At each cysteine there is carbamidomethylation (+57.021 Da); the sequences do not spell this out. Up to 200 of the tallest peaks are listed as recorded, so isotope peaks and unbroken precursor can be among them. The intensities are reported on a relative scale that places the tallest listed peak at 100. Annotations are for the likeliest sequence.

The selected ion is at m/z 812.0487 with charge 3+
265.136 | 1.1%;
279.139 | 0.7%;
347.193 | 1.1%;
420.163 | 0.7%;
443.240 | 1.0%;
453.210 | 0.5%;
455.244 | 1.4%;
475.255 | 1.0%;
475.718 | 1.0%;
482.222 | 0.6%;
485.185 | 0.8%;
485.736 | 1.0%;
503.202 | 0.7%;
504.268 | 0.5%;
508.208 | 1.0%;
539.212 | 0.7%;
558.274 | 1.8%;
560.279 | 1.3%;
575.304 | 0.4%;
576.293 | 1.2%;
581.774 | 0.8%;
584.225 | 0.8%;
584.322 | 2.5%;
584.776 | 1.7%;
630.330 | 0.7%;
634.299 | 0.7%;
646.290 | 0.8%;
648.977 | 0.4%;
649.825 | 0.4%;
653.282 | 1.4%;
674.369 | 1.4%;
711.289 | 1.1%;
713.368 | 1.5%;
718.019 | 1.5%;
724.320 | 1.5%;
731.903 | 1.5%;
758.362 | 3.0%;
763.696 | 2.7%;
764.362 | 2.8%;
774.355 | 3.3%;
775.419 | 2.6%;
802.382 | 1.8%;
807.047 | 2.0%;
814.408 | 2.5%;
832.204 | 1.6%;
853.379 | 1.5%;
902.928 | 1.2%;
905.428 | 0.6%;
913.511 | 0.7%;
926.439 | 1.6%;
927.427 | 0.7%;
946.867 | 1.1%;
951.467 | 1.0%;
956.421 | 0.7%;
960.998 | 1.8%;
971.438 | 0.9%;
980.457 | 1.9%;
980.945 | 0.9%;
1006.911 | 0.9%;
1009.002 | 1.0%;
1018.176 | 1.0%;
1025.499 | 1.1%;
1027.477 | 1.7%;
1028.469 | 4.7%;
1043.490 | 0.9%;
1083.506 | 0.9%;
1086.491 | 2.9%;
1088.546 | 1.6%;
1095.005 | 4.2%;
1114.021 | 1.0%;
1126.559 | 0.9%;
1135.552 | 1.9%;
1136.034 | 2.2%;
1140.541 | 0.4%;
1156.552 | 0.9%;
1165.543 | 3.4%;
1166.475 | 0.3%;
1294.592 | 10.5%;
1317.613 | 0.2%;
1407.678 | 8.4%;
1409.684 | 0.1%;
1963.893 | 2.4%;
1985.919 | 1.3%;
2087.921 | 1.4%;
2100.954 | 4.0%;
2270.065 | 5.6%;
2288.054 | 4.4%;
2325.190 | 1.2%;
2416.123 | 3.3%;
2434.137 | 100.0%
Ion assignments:
347.193: y3 +TVQ
475.255: y4 +Q
576.293: y5 +T
1027.477: y9
1140.541: y10 +L
1963.893: y17
2100.954: y18 +H
584.322: b5
713.368: b6 +E
1028.469: b9 +PMS
1165.543: b10 +H
1294.592: b11 +E
1407.678: b12 +L
980.457: b17^2
2087.921: b18 +Q
1095.005: b19^2 +T
2288.054: b20 +V
971.438: b17-H2O^2
1086.491: b19-NH3^2
2270.065: b20-H2O
1135.552: b20-H2O^2
1136.034: b20-NH3^2
2434.137: parent
485.185: int(MSHE)
Match: SFVHLEPMSHELPCGHTQTVQ
How sure: 99%
Modified residues: only the fixed ones | Molecular formula: C105H160N30O33S2 | Theoretical neutral mass: 2433.1206 Da | Mass error: +1.5 ppm | Matched intensity: 68% | Backbone bonds with an ion: 13 of 20 | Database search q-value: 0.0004 | Protein: Alpha-2-macroglobulin (A2M, P01023) | Taxon: Homo sapiens | Measured neutral mass: 2433.124 Da | Order taken from the database: S1-V3, P7-S9, P13-H16

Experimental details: The sample under study is from Homo sapiens. Digestion enzyme: trypsin. The mass spectrometer used for acquisition was timsTOF Pro. Peaks come from MaxQuant's processed lists, in which most multiply charged fragments are given as 1+.